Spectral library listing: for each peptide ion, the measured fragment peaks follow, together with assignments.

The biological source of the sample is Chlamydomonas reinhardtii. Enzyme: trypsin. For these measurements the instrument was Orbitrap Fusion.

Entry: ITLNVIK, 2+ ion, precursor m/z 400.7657
- 58.0658/2
- 59.0610/2
- 67.9959/2
- 69.0705/7
- 72.0812/4 immonium V
- 74.0605/1 immonium T
- 83.0607/2
- 84.0813/2 immonium K-17
- 85.0763/5
- 86.0968/100 immonium L/I
- 87.0557/4 immonium N
- 97.0650/5
- 101.0597/2
- 101.0711/4
- 109.0647/3
- 115.0754/2
- 119.0857/2
- 120.0807/1
- 123.0803/4
- 125.0598/2
- 129.1020/3 y(1)-18
- 130.0861/2 y(1)-17
- 137.0585/1
- 142.1224/8
- 147.1122/5 y(1)
- 152.1067/2
- 159.0918/2
- 169.0860/4
- 183.0632/2
- 186.1231/2 int. NV-28
- 187.1435/16 a(2)
- 197.1282/3 b(2)-18
- 214.1181/4 int. NV
- 215.1391/6 b(2)
- 228.1337/9 int. LN
- 253.1038/2
- 260.1960/7 y(2)
- 267.1214/1
- 268.1238/2
- 270.1435/2
- 327.2022/9 int. LNV
- 329.1816/7 int. TLN
- 359.2650/3 y(3)
- 428.2483/8 int. TLNV
- 473.3064/5 y(4)
- 586.3897/9 y(5)
- 687.4377/10 y(6)
Estimated confidence: secure

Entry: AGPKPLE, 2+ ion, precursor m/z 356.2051
- 129.0659/28 b(2)
- 129.1024/44
- 130.0499/48 y(1)-18
- 136.0757/40
- 148.0605/100 y(1)
- 155.0813/9
- 183.1491/54
- 193.0970/24
- 198.8985/9
- 204.6521/41
- 205.3456/9
- 211.1440/34
- 214.8114/9
- 226.1551/86
- 233.1630/14
- 240.4300/9
- 261.1440/19 y(2)
- 261.1558/9
- 269.9777/12
- 282.5512/9
- 283.1763/24 int. GPK
- 285.0095/14
- 286.0092/32
- 292.1760/67 y(5)^2
- 294.1826/9
- 294.2171/12
- 311.2437/10
- 340.1862/12 y(3)-18
- 353.9305/9
- 358.1972/76 y(3)
- 367.2339/28
- 375.1757/10
- 383.5603/10
- 396.1890/10
- 408.2970/17
- 422.2769/11
- 423.3529/11
- 424.9120/9
- 430.9835/10
- 436.2913/14 int. PKPL
- 451.2671/18 b(5)
- 465.3183/9
- 468.2806/11 y(4)-18
- 481.5847/11
- 486.2914/24 y(4)
- 490.2687/10
- 493.3130/17
- 521.3879/9
- 543.0314/11
- 555.2703/10
- 555.6830/9
- 564.3502/25 b(6)
- 576.8706/10
- 578.3214/9
- 583.3469/9 y(5)
- 587.4622/9
- 590.7659/10
- 597.4774/10
- 601.2072/10
- 612.2803/10
- 632.3064/11
- 652.9769/10
- 691.4818/10
- 706.9780/10
Estimated confidence: secure

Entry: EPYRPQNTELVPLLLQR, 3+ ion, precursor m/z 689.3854
- 150.7816/7
- 150.7842/8
- 173.4870/11
- 175.1190/6 y(1)
- 250.1114/7
- 290.7858/6
- 320.0312/6
- 355.1122/6
- 355.4974/6
- 370.2443/29 y(6)^2
- 414.8651/6
- 416.2612/8 y(3)
- 475.7273/13
- 484.7328/16 b(8)-18^2
- 528.2553/8 b(4)-18
- 529.3455/12 y(4)
- 540.2498/8
- 542.8038/6
- 575.9156/6
- 607.7567/6
- 616.9922/6
- 642.4288/7 y(5)
- 700.6727/6
- 712.6708/7
- 737.5993/7
- 739.4822/100 y(6)
- 755.2328/6
- 780.2681/6
- 867.4092/9 b(7)-18
- 896.5543/6
- 920.5279/6 y(15)^2
- 951.6380/6 y(8)
- 961.9691/7
- 968.4541/6 b(8)-18
- 986.4744/6 b(8)
- 1019.7421/7
- 1052.2190/8
- 1066.2708/6
- 1094.5492/7
- 1097.4983/14 b(9)-18
- 1115.5065/9 b(9)
- 1117.4996/7
- 1210.5842/14 b(10)-18
- 1220.5964/6
- 1228.5985/6 b(10)
- 1388.2102/8
- 1393.9314/7
- 1408.5442/6
- 1409.3125/8
- 1437.6736/7
- 1439.5079/7
- 1480.9735/6
- 1500.7594/6
- 1515.0065/6
- 1530.4510/6
- 1541.4296/6
- 1563.4595/6
- 1637.8877/6
- 1703.5227/6
- 1773.3165/6
- 1805.8840/6
- 1910.9337/7
- 1996.4836/8
- 1996.7723/12
Estimated confidence: secure